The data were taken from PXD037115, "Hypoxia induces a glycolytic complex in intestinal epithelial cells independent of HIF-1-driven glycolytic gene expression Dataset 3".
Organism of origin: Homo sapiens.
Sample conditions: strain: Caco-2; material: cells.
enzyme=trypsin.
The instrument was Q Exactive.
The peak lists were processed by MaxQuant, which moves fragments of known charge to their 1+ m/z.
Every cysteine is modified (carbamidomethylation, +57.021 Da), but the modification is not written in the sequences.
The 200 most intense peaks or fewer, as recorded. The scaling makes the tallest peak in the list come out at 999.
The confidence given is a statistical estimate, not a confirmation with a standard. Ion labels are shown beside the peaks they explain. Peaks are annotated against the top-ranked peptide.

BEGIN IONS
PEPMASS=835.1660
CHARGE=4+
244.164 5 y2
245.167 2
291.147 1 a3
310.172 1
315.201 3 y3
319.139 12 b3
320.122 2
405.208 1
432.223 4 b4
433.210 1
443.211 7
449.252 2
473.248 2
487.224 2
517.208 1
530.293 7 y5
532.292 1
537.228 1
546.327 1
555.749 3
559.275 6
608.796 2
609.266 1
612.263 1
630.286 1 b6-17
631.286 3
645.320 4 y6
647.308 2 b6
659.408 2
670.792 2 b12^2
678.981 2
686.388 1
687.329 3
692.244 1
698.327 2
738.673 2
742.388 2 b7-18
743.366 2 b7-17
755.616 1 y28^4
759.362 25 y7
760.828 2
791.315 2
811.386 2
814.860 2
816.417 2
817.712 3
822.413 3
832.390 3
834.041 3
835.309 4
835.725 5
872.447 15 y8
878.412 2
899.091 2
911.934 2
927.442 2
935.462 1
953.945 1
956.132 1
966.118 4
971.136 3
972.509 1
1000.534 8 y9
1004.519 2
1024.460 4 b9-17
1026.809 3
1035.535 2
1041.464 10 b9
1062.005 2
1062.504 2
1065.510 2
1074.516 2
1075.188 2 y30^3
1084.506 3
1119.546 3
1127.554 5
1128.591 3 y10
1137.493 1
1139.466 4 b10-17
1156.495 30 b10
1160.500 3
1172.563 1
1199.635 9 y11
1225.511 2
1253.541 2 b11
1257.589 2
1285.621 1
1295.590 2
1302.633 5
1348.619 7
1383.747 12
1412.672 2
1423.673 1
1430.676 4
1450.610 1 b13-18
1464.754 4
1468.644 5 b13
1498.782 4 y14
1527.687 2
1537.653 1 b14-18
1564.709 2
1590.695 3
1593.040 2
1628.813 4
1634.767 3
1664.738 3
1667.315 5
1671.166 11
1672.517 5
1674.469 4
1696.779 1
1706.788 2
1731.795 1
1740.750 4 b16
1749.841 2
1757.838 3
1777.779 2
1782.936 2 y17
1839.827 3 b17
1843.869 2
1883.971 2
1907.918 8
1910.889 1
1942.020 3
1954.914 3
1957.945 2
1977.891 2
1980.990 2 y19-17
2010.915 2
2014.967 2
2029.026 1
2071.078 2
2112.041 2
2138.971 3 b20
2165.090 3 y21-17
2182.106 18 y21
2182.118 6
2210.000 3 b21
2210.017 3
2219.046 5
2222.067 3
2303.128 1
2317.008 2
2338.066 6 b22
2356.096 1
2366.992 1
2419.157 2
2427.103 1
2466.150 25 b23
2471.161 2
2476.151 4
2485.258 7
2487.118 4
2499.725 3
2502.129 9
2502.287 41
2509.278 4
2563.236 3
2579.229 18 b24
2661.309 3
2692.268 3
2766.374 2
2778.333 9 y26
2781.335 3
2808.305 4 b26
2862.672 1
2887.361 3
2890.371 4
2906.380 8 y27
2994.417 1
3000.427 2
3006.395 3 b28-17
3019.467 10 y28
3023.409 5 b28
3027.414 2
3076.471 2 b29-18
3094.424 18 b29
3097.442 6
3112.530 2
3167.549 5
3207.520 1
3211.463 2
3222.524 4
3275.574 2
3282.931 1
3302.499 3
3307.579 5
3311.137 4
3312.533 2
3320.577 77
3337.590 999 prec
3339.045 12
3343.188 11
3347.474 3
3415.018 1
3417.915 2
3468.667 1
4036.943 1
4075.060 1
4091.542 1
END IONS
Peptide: NGFIQSLKDDPSQSANVLGEAQKLNDSQAPK plus a potassium ion in place of a proton (+37.956 Da), site not determined [toss-up]
Precursor neutral mass: 3336.635 Da